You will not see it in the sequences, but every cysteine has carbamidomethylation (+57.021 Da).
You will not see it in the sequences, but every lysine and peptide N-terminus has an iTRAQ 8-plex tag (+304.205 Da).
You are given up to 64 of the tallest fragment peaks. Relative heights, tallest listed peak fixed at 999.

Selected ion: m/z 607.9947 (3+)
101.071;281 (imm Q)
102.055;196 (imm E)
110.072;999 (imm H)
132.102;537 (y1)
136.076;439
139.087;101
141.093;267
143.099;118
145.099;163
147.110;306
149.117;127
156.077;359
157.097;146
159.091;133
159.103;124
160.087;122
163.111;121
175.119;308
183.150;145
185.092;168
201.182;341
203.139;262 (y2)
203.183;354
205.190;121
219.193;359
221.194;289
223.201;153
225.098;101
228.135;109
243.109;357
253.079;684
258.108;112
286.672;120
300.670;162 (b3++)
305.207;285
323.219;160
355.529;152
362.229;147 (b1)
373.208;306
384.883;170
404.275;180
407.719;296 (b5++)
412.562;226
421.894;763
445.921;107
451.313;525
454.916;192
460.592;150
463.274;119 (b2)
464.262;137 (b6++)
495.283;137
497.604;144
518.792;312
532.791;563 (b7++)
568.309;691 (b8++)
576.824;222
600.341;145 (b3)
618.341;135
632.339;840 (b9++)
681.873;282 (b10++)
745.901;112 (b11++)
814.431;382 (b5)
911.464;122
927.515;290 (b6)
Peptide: GTHVDIHAQVQEAL
Assignment confidence: near certain, 99%
Molecular formula: C72[13C]7H128N23[15N]O25 | Explained intensity: 38% | Cleavages seen: 12 of 13 | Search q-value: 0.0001 | Protein match: Fucosyltransferase (C7M84_023747, A0A423U2Y0) | Measured neutral mass: 1820.962 Da | Specificity: one end was not made by the enzyme

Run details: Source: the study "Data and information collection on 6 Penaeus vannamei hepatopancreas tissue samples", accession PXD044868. organism=Penaeus vannamei. Experimental condition: material: hepatopancreas; treatment: white spot syndrome virus infection; time: 12 h post infection. Protease: trypsin. Run on Q Exactive HF.